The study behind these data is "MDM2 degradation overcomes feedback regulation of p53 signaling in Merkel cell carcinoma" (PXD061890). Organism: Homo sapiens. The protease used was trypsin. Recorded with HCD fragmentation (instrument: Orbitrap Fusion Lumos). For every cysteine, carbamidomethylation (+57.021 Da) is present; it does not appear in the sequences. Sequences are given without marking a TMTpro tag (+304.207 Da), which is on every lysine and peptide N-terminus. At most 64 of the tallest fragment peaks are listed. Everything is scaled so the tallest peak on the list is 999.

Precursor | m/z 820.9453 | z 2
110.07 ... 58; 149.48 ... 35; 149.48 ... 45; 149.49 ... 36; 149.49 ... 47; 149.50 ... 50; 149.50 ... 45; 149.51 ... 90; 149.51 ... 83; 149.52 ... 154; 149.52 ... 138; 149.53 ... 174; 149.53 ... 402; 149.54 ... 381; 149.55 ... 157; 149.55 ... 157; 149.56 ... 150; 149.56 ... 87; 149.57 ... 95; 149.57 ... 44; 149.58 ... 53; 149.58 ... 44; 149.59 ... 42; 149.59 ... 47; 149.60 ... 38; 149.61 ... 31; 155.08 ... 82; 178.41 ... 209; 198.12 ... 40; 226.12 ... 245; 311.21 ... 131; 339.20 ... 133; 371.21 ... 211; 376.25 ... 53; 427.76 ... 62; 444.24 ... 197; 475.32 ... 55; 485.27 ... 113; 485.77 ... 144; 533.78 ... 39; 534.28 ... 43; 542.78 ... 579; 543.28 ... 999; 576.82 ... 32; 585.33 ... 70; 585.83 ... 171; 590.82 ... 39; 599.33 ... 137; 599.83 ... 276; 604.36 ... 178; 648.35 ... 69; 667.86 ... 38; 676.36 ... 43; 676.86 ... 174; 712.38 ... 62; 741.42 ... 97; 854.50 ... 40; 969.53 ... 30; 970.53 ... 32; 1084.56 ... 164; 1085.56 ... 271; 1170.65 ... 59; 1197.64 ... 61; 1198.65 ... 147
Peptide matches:
- AVEHLDDLPGALS (prob. 99%)
Theoretical neutral mass: 1639.8742 Da; Precursor error: +1.1 ppm; Share of listed intensity explained: 28%; Cleavages seen: 9 of 12; Source protein: Hemoglobin subunit alpha (HBA, P01966); Residues: 70-82; Taxon: Bos taurus; Residues the ladder does not order: P9-G10, A11-S13
Fragment matches:
444.24 → y5
376.25 → b1
475.32 → b2
604.36 → b3
741.42 → b4
854.50 → b5
969.53 → b6
485.27 → b6^2
1084.56 → b7
542.78 → b7^2
1197.64 → b8
599.33 → b8^2
676.36 → b10^2
533.78 → b7-H2O^2
226.12 → int(PGA)
339.20 → int(LPGA)
110.07 → imm. H
534.28 → b7-H2O^2 iso1
970.53 → b6 iso1